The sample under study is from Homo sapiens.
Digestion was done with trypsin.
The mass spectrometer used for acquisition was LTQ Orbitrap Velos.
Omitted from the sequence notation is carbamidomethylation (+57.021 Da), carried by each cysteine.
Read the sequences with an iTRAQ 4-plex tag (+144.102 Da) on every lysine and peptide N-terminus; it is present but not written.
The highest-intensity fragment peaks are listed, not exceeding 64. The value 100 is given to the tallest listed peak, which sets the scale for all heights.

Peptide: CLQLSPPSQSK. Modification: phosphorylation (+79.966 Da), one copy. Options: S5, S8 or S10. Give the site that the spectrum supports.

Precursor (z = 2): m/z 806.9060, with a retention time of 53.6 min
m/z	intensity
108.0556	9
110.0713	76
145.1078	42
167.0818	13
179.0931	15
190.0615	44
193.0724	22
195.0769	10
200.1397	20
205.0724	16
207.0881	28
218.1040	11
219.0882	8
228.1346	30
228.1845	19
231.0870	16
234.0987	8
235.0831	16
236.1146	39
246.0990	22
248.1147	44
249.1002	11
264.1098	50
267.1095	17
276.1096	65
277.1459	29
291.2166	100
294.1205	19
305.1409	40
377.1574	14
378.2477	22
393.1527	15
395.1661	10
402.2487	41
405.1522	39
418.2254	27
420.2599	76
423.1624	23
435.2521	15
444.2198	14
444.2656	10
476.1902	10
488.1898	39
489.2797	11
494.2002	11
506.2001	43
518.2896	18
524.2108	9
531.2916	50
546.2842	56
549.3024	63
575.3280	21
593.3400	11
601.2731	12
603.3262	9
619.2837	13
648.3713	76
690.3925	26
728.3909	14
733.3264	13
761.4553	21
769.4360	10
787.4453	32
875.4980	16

site: S5 | peptide: CLQLS[Phospho]PPSQSK. What is seen for y4 at 593.3400, y5 at 690.3925 and y6 at 787.4453 fits S5 and does not fit S8. Ion evidence (y2 at 378.2477, y5 at 690.3925 and y6 at 787.4453) fits S5, not S10.

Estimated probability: 99%
Assigned peaks: 291.2166 is y1, 378.2477 is y2, 593.3400 is y4, 690.3925 is y5, 787.4453 is y6, 305.1409 is b1, 418.2254 is b2, 546.2842 is b3, 489.2797 is y3-NH3, 575.3280 is y4-H2O, 769.4360 is y6-H2O, 728.3909 is b5-H3PO4, 277.1459 is a1, 518.2896 is a3, 506.2001 is internal QLS[Phospho]P